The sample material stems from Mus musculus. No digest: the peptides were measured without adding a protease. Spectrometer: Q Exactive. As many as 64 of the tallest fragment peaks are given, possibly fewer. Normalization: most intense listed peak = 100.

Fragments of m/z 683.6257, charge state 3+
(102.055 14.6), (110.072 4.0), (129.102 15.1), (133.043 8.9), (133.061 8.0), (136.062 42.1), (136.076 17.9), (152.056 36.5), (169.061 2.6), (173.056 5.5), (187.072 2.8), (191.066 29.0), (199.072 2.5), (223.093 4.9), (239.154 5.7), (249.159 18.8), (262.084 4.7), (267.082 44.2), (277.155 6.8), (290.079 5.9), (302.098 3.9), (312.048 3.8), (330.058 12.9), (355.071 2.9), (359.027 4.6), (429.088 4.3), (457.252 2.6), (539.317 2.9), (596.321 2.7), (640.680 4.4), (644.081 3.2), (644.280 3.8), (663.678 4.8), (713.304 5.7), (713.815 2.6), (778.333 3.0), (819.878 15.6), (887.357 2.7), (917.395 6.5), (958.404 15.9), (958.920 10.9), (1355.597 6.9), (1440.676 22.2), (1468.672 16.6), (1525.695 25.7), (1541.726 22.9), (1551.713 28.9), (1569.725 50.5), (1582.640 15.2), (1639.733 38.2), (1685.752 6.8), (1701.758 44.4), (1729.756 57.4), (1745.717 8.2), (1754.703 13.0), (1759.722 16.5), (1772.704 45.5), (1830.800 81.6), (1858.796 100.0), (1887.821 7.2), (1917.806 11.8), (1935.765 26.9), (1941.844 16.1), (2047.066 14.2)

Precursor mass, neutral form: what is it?
Neutral mass: 2047.855 Da; formula: (m/z − 1.00728) × 3.

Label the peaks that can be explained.
y2 +GD at 191.066, y14 at 1772.704, y15 +Y at 1935.765, b2 +IY at 277.155, b4 +YR at 596.321, b10 at 1355.597, b11 +L at 1468.672, b12 +T at 1569.725, b13 +C(cam) at 1729.756, b14 +E at 1858.796, b15++ +G at 958.404, y2-H2O at 173.056, y3-H2O at 302.098, y14-H2O at 1754.703, b12-H2O at 1551.713, a2 at 249.159, a11 at 1440.676, a12 at 1541.726, a13 at 1701.758, a14 at 1830.800, int(EG-H2O) at 169.061, int(EG) at 187.072, int(TC(cam)) at 262.084, int(C(cam)E) at 290.079, imm. E at 102.055, imm. C(cam) at 133.043, imm. Y at 136.076

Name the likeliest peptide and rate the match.
  IYYRC(cam)PC(cam)ERGLTC(cam)EGD	99%

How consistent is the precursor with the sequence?
The calculated value is m/z 683.6256, and the resulting error is +0.1 ppm.

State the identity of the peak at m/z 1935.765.
The peak at m/z 1935.765 comes from y15, that is, the last 15 residues (YYRCPCERGLTCEGD), charge 1+.

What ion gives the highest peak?
Identity of m/z 1858.796: b14 - the first 14 residues (IYYRCPCERGLTCE), charge 1+.